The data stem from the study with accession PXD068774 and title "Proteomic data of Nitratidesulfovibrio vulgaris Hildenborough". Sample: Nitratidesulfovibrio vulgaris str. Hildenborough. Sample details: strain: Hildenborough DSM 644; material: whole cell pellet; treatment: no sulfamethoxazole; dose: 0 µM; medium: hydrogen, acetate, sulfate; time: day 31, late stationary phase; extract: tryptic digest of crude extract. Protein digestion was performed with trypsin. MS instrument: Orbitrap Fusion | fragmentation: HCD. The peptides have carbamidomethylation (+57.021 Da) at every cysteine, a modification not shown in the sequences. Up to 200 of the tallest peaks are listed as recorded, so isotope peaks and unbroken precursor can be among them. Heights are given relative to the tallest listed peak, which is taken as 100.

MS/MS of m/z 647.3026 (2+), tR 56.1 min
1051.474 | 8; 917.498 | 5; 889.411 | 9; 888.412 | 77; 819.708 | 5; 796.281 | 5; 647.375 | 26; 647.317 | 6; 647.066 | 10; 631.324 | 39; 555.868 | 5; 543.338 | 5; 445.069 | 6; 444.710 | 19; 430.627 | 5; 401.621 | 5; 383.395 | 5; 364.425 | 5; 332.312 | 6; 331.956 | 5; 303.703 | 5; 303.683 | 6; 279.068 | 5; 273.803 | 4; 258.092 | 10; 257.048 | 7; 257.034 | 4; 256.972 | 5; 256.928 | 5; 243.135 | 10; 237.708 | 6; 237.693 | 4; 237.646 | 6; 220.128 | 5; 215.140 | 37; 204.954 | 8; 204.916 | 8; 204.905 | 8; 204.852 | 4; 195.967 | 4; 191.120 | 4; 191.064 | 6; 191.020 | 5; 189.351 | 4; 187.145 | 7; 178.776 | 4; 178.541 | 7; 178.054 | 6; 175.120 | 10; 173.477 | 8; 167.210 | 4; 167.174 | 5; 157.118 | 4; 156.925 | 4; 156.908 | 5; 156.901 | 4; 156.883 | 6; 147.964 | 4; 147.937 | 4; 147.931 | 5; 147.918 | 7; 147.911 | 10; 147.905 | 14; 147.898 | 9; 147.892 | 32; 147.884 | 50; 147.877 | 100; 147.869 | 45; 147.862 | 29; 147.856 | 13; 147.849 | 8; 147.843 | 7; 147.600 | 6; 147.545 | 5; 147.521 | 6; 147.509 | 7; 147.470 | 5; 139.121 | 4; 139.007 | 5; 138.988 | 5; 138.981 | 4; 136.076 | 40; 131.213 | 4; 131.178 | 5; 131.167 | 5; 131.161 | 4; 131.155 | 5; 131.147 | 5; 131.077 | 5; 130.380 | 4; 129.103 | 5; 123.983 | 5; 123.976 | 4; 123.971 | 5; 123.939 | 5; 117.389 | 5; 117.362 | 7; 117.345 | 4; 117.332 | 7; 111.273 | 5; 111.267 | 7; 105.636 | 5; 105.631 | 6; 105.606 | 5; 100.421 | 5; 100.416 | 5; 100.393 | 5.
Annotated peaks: 175.120 [y1 +R] | 631.324 [y5] | 888.412 [y7 +PC] | 444.710 [y7(2+)] | 1051.474 [y8 +Y] | 243.135 [b2 +EI] | 215.140 [a2] | 136.076 [immonium Y] | 889.411 [y7 iso1]
Proposed peptides: {"EIYPCPDIMR": "high, 90%"}
Intensity explained: 24%
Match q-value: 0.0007
Protein: Histidinol-phosphatase (DVU_2490, Q728W2)
Location: 212-221
Taxon: Nitratidesulfovibrio vulgaris
Observed mass: 1292.591 Da